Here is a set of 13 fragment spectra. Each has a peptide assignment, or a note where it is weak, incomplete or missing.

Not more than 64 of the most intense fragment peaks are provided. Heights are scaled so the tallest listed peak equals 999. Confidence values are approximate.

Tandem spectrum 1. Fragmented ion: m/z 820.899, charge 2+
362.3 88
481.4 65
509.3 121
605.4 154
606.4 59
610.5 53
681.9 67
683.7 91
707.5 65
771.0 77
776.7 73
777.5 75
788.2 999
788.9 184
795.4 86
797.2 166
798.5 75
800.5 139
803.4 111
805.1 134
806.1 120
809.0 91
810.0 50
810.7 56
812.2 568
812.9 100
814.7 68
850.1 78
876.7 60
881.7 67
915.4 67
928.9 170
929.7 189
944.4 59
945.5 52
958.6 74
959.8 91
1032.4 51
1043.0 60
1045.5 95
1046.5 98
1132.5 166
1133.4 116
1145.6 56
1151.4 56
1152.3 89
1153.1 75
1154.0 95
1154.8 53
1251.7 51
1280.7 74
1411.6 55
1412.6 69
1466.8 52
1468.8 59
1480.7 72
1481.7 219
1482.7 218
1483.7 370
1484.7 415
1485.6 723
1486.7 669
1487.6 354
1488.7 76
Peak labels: y6 610.5, y10 958.6, y11 1045.5, y12 1132.5, b1 362.3, b2 509.3, b6 797.2, b7 944.4, b10 1145.6, b13 1466.8, a2 481.4, p-H2O(2+) 812.2, y12 13C 1133.4
Proposed peptide: [TMTpro]-GFSSGGFSGGSFSR
Certainty: 0.90
PTMs: a TMTpro tag on the N-terminus
Explained intensity: 18%
Bonds covered: 9 of 13
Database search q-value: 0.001
From protein: Keratin, type I cytoskeletal 10 (KRT10, P13645)

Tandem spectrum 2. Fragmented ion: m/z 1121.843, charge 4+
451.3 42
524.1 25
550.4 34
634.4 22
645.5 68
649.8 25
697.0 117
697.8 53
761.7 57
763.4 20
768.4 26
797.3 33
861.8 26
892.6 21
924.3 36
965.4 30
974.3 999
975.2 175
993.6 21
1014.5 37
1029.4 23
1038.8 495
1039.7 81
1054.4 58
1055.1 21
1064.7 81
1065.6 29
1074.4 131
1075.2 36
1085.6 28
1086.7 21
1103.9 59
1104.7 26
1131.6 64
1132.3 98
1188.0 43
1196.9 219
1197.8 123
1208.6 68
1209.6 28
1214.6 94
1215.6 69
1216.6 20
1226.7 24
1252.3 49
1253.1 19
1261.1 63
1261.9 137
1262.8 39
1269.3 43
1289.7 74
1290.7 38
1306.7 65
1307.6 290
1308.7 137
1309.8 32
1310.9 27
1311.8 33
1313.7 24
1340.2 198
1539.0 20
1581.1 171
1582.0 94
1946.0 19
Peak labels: y1 451.3, y2 550.4, y7(2+) 697.0, y8(2+) 761.7, y10(2+) 861.8, y14(2+) 1074.4, b3 634.4, b4 763.4, b5 892.6, b6 993.6, b7 1064.7, b9 1208.6, b10 1307.6, b16 1946.0, b21(2+) 1269.3, y3-H2O 645.5, b10-H2O 1289.7, b7 13C 1065.6, b9 13C 1209.6, b10-H2O 13C 1290.7, b10 13C 1308.7
Proposed peptide: [TMTpro]-TEVEETAGSVPAEELVEM[Oxidation]DAEPQEAEPAK[TMTpro]ELVK[TMTpro] selected as M+1
Certainty: 0.80
Lower-ranked matches: [TMTpro]-TEVEETAGSVP[Oxidation]AEELVEMDAEPQEAEPAK[TMTpro]ELVK[TMTpro] selected as M+1, 0.15
From protein: A-kinase anchor protein 12 (AKAP12, Q02952)

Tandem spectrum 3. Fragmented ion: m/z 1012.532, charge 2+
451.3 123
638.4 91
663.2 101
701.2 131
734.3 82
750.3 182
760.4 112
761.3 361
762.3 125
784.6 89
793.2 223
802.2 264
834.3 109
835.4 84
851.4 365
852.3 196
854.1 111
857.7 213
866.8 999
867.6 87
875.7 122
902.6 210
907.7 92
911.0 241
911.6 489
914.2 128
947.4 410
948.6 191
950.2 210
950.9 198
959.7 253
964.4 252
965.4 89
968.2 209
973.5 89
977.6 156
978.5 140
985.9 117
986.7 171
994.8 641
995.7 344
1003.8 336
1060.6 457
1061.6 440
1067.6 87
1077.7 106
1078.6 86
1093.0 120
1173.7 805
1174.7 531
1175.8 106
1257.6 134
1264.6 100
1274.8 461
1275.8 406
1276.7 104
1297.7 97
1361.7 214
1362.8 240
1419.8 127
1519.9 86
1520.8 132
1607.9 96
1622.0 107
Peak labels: y7 663.2, y8 750.3, y9 851.4, y10 964.4, b4 761.3, b5 947.4, b6 1060.6, b7 1173.7, b8 1274.8, b9 1361.7, b11 1519.9, y9-NH3 834.3, b8-NH3 1257.6, p-H2O(2+) 1003.8, b4 13C 762.3, y9 13C 852.3, y10 13C 965.4, b7 13C 1174.7, b8 13C 1275.8
Proposed peptide: [TMTpro]-INTQWLLTSGTTEANA
Certainty: 0.90
PTMs: a TMTpro tag on the N-terminus
Explained intensity: 40%
Bonds covered: 7 of 15
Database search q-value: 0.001
From protein: Streptavidin (P22629)

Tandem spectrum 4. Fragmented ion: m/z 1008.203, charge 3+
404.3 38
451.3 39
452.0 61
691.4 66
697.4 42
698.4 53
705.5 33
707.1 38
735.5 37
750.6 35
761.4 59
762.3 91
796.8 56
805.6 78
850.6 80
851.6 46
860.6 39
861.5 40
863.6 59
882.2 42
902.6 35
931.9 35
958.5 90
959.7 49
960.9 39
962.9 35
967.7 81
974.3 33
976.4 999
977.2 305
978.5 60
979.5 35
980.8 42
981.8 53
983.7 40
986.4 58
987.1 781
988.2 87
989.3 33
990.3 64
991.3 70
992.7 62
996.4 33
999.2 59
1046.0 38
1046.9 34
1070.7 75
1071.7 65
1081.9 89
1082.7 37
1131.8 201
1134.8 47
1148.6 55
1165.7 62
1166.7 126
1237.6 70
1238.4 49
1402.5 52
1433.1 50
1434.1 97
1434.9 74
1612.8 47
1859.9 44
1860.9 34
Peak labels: y1 451.3, y5 902.6, y11(2+) 707.1, y12(2+) 750.6, y13 1612.8, b3 698.4, b11(2+) 762.3, b16(2+) 976.4, y3-NH3 691.4, b16-H2O(2+) 967.7, b20-H2O(2+) 1148.6
Proposed peptide: [TMTpro]-YETPSDAIEVISPASSPAPPQEK[TMTpro] selected as M+1
Certainty: 0.90
PTMs: a TMTpro tag on the N-terminus and a TMTpro tag on K23
Explained intensity: 28%
Bonds covered: 7 of 22
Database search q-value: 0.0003
From protein: Nuclear receptor corepressor 1 (NCOR1, O75376)

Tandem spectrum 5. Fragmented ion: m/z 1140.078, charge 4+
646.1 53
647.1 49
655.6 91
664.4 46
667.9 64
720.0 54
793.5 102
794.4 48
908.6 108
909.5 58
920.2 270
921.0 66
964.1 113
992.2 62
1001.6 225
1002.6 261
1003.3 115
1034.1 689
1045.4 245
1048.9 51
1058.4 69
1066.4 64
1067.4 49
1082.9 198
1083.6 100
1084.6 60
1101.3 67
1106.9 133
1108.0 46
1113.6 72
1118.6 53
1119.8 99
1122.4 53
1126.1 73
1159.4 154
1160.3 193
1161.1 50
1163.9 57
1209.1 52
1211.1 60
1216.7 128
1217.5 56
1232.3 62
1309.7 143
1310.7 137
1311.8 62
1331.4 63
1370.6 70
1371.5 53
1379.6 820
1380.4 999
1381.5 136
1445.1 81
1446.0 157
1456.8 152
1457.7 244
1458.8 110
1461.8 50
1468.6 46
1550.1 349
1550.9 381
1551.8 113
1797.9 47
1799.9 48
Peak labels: y21(2+) 1331.4, y22(2+) 1379.6, y22(3+) 920.2, y23(2+) 1445.1, y23(3+) 964.1, y25(2+) 1550.1, y25(3+) 1034.1, y26(3+) 1082.9, y30(3+) 1216.7, b3 664.4, b4 793.5, b5 908.6, b9 1309.7, b9(2+) 655.6, b10 1456.8, b13 1797.9, y15(2+) or y24(3+) 1001.6, b4 13C 794.4, b5 13C 909.5, b9 13C 1310.7
Proposed peptide: [TMTpro]-VFLEDTGQDFPLMPNEESSLPAVEK[TMTpro]EQASTEHQ[Deamidated]SR selected as M+2
Certainty: 0.35
Lower-ranked matches: [TMTpro]-VFLEDTGQDFPLMPNEESSLPAVEK[TMTpro]EQ[Deamidated]ASTEHQSR selected as M+2, 0.25; [TMTpro]-VFLEDTGQDFPLMPN[Deamidated]EESSLPAVEK[TMTpro]EQASTEHQSR selected as M+2, 0.15; [TMTpro]-VFLEDTGQDFPLMPNEESSLPAVEK[TMTpro]EQASTEHQSR selected as M+3, 0.10
From protein: Golgin subfamily B member 1 (GOLGB1, Q14789)

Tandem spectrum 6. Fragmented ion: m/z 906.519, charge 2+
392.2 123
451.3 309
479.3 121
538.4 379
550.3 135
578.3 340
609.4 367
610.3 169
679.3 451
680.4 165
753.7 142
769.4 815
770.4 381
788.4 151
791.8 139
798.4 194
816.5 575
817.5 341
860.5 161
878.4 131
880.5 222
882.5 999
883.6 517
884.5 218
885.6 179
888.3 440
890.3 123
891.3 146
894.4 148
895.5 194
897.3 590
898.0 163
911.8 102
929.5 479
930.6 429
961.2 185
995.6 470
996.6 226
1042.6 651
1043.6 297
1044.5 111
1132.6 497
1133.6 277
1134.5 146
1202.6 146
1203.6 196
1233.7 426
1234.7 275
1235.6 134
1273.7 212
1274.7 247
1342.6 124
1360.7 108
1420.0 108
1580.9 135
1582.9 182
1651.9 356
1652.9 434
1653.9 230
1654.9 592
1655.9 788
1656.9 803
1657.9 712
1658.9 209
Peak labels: y2 538.4, y3 609.4, y4 769.4, y5 882.5, y6 995.6, y7 1132.6, y8 1233.7, b1 392.2, b2 479.3, b3 578.3, b4 679.3, b5 816.5, b6 929.5, b7 1042.6, b8 1202.6, b9 1273.7, b10 1360.7, b5-H2O 798.4, b10-H2O 1342.6, a3 550.3, y1 or a2 451.3, p-H2O(2+) 897.3, y3 13C 610.3, b4 13C 680.4, y4 13C 770.4, b5 13C 817.5, y5 13C 883.6, y6 13C 996.6, b7 13C 1043.6, y7 13C 1133.6, y8 13C 1234.7
Proposed peptide: [TMTpro]-SSVTHLLC[Carbamidomethyl]ASK[TMTpro] selected as M+1
Certainty: 0.99
PTMs: a TMTpro tag on the N-terminus, carbamidomethylation on C8 and a TMTpro tag on K11
Explained intensity: 56%
Bonds covered: 10 of 10
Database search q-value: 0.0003
From protein: Sodium-coupled neutral amino acid symporter 2 (SLC38A2, Q96QD8)

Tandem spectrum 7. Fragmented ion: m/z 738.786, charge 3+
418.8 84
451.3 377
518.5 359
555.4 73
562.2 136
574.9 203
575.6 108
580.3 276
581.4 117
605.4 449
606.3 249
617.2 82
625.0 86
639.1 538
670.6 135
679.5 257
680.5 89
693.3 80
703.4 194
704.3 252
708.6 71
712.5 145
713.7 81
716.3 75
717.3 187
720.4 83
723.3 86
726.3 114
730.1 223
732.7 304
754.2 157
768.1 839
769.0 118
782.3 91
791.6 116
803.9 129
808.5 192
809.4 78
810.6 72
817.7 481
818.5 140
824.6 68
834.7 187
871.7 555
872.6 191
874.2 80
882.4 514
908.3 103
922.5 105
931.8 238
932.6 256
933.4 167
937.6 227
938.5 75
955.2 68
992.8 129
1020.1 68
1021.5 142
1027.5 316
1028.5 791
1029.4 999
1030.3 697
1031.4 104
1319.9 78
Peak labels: y1 451.3, y2 580.3, y3 679.5, y4 808.5, y5 937.6, b2(2+) 418.8, b4(2+) 518.5, b5(2+) 574.9, b6(2+) 639.1, b7(2+) 703.4, b8(2+) 768.1, b9(2+) 817.7, b10(2+) 882.4, y10-H2O(2+) 730.1, p-H2O(3+) 732.7, y2 13C 581.4, y3 13C 680.5, y4 13C 809.4, y5 13C 938.5
Proposed peptide: [TMTpro]-K[TMTpro]VAQLQEEVEK[TMTpro] selected as M+1
Certainty: 0.99
PTMs: a TMTpro tag on the N-terminus, a TMTpro tag on K1 and a TMTpro tag on K11
Explained intensity: 39%
Bonds covered: 8 of 10
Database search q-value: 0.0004
From protein: Pericentrin (PCNT, O95613)

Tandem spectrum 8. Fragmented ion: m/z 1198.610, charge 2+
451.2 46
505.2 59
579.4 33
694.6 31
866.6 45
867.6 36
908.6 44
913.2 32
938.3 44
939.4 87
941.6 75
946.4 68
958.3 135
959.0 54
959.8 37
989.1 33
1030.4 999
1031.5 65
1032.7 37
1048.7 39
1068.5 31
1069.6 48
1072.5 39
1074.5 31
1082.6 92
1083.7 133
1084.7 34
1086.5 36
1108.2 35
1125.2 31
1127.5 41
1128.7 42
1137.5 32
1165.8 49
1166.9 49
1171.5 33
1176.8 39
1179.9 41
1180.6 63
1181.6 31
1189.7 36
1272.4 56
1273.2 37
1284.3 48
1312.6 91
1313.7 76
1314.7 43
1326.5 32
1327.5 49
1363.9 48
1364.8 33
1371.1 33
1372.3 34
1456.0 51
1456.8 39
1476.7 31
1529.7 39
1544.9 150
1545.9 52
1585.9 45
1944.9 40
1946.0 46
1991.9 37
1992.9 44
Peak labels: y1 451.2, y7 1083.7, y9 1327.5, y11 1585.9, y14 1991.9, b5 939.4, b6 1068.5, b8 1312.6, b14 1944.9, y7 13C 1084.7, b8 13C 1313.7, b14 13C 1946.0, y14 13C 1992.9
Proposed peptide: [TMTpro]-VFC[Carbamidomethyl]VEEEDSESSLQ[Deamidated]K[TMTpro] selected as M+1
Certainty: 0.55
Lower-ranked matches: [TMTpro]-VFC[Carbamidomethyl]VEEEDSESSLQK[TMTpro] selected as M+2, 0.25; something else, 0.20

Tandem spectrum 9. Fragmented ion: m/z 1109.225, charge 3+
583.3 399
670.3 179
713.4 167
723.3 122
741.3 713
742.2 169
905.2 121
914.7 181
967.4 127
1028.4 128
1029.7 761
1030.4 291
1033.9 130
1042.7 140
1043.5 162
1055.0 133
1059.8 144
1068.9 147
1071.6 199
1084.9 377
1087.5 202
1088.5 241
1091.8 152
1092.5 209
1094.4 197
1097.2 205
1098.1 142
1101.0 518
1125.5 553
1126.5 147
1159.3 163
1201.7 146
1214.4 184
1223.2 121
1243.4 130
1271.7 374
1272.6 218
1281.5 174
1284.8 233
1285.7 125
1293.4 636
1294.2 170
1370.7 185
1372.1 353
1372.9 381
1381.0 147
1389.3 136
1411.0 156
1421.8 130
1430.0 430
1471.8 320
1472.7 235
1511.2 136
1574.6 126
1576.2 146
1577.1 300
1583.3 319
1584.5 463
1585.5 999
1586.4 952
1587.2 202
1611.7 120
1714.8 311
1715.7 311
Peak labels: y7 1271.7, y8 1370.7, y9 1471.8, y11 1714.8, y12(2+) 914.7, y17(2+) 1101.0, y21(2+) 1293.4, y23(2+) 1372.1, y24(2+) 1430.0, b2 583.3, b3 670.3, b4 741.3, b8 1125.5, b14 1611.7, b21(2+) 1381.0, b24(2+) 1576.2, b4-H2O 723.3, a4 713.4, b4 13C 742.2, b8 13C 1126.5, y7 13C 1272.6, y9 13C 1472.7, y11 13C 1715.7
Proposed peptide: [TMTpro]-YDSAPATDGSGTALGWTVAW[Oxidation]K[TMTpro]NNYR
Certainty: 0.65
Lower-ranked matches: something else, 0.35

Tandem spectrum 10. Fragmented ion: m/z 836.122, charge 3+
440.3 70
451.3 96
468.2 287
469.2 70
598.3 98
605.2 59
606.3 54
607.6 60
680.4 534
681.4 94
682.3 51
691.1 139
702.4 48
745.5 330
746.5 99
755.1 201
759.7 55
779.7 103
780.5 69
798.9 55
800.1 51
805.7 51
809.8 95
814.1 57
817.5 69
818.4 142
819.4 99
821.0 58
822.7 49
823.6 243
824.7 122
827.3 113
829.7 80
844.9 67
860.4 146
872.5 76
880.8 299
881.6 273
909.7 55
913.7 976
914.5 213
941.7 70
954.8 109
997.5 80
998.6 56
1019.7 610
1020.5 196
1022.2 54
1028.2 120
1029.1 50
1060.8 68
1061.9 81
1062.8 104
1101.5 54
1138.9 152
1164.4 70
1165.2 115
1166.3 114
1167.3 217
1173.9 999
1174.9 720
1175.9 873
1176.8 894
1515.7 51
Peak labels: y1 451.3, y2 598.3, y3 745.5, y4 860.4, y5 997.5, y7(2+) 779.7, y8(2+) 844.9, y9(2+) 913.7, y11(2+) 1019.7, b1 468.2, b3 680.4, b4 817.5, b6(2+) 691.1, b7(2+) 755.1, b8(2+) 823.6, b9(2+) 880.8, b10(2+) 954.8, b11(2+) 1028.2, a1 440.3, p-H2O(3+) 829.7, b1 13C 469.2, b3 13C 681.4, y3 13C 746.5, y5 13C 998.6
Proposed peptide: [TMTpro]-YPDHMK[TMTpro]QHDFFK[TMTpro] selected as M+1
Certainty: 0.99
PTMs: a TMTpro tag on the N-terminus, a TMTpro tag on K6 and a TMTpro tag on K12
Explained intensity: 42%
Bonds covered: 10 of 11
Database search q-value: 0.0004
From protein: Green fluorescent protein (GFP, P42212)

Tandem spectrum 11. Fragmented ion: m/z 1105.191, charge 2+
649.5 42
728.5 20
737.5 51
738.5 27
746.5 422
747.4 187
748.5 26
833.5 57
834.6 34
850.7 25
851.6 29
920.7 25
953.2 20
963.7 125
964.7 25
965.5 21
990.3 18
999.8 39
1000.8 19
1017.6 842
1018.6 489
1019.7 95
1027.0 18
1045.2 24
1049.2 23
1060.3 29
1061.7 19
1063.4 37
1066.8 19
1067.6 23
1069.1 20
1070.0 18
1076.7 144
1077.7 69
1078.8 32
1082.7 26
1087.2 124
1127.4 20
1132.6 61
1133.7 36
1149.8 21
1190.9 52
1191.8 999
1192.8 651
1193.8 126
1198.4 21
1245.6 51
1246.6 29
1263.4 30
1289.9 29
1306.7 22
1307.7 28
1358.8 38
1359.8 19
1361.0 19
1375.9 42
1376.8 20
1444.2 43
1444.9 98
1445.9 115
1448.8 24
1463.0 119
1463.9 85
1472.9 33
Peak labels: y3 649.5, y4 746.5, y6 920.7, y7 1017.6, y8 1132.6, b1 737.5, b2 850.7, b3 963.7, b4 1076.7, b5 1191.8, b7 1375.9, b8 1463.0, y4-H2O 728.5, b8-H2O 1444.9, b8-NH3 1445.9, b1 13C 738.5, y4 13C 747.4, b3 13C 964.7, y7 13C 1018.6, b4 13C 1077.7, y8 13C 1133.7, b5 13C 1192.8, b7 13C 1376.8, b8 13C 1463.9
Proposed peptide: [TMTpro]-K[TMTpro]LLLDPSSPPTK[TMTpro] selected as M+1
Certainty: 0.99
PTMs: a TMTpro tag on the N-terminus, a TMTpro tag on K1 and a TMTpro tag on K12
Explained intensity: 77%
Bonds covered: 9 of 11
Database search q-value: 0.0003
From protein: Ragulator complex protein LAMTOR1 (LAMTOR1, Q6IAA8)

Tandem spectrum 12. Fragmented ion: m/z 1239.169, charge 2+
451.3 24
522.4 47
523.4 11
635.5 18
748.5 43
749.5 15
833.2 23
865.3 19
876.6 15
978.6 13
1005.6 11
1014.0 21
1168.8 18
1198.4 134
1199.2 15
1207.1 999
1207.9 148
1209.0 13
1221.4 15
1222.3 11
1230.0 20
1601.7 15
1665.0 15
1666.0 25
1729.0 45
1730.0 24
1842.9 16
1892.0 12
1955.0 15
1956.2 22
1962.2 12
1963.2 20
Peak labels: y1 451.3, y2 522.4, y3 635.5, y4 748.5, y5 876.6, y6 1005.6, y11 1729.0, b10 1601.7, b12 1842.9, b13 1956.2, b14(2+) 1014.0, y2 13C 523.4
Proposed peptide: [TMTpro]-TLN[Deamidated]DM[Oxidation]RQEYEQLIAK[TMTpro]
Certainty: 0.85
Lower-ranked matches: something else, 0.15
PTMs: a TMTpro tag on the N-terminus, deamidation on N3, oxidation on M5 and a TMTpro tag on K15
Explained intensity: 16%
Bonds covered: 7 of 14
From protein: Keratin, type I cytoskeletal 9 (KRT9, P35527)

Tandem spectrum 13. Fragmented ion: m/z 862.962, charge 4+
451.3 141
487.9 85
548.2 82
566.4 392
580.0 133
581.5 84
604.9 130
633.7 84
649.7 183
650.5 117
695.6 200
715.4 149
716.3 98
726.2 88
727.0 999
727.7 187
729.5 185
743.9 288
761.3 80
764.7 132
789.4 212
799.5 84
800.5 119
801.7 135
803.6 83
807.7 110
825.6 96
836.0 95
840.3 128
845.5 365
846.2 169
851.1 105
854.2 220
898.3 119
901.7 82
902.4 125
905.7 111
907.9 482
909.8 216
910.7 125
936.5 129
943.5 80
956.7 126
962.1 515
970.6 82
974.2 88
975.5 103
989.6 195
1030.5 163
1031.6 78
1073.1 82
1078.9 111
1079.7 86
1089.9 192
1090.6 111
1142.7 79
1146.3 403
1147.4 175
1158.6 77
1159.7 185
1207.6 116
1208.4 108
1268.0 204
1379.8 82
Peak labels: y1 451.3, y2 566.4, y3 729.5, y5 1030.5, y6 1158.6, y6(2+) 580.0, y10(2+) 974.2, b5 845.5, b8 1159.7, b10(2+) 695.6, b14(2+) 1089.9, b15(2+) 1146.3, b17(2+) 1268.0, b8-NH3 1142.7, y5 13C 1031.6
Proposed peptide: [TMTpro]-VQALEEANN[Deamidated]DLENK[TMTpro]IQDWYDK[TMTpro]
Certainty: 0.45
Lower-ranked matches: [TMTpro]-VQALEEAN[Deamidated]NDLENK[TMTpro]IQDWYDK[TMTpro], 0.15; [TMTpro]-VQALEEANNDLEN[Deamidated]K[TMTpro]IQDWYDK[TMTpro], 0.15; [TMTpro]-VQALEEANNDLENK[TMTpro]IQDWYDK[TMTpro] selected as M+1, 0.10
From protein: Keratin, type I cytoskeletal 9 (KRT9, P35527)

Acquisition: The analysed material came from Homo sapiens. The sample: strain: HEK293A; material: cells; extract: streptavidin pulldown of biotinylated proteins; multiplexed conditions: Galphaq(Q209L)-TurboID, Galphaq(wild type)-TurboID, TurboID-CaaX control. For digestion, trypsin was used. MS/MS on Orbitrap Fusion, fragmentation by CID. Fragment tolerance: 0.5 m/z.